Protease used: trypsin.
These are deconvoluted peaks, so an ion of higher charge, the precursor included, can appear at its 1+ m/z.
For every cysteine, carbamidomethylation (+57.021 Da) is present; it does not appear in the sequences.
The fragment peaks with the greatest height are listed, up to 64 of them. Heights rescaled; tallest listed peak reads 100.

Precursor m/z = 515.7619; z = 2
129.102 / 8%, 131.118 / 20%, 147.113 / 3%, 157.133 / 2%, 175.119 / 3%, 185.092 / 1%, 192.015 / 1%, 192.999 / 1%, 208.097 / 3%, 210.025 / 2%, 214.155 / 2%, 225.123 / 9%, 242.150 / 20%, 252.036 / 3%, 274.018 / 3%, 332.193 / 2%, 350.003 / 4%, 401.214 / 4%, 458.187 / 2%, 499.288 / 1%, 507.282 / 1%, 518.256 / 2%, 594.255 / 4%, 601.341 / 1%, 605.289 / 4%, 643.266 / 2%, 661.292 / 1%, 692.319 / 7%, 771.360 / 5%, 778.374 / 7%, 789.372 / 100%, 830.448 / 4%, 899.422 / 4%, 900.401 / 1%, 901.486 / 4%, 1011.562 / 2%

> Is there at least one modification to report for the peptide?
Modifications to report: none.

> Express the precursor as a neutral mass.
1029.509 Da, from (m/z − 1.00728) × 2.

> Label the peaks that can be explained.
129.102 y1-H2O; 147.113 y1; 185.092 internal-PS; 214.155 a2; 225.123 b2-NH3; 242.150 b2; 332.193 y3; 458.187 internal-PSSGE; 518.256 y5; 605.289 y6; 692.319 y7; 771.360 y8-H2O; 789.372 y8; 899.422 y9-H2O; 900.401 y9-NH3

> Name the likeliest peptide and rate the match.
LQPSSGEGQK [almost certain, 99%]

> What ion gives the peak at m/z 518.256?
It is y5 at m/z 518.256: the last 5 residues (GEGQK), charge 1+.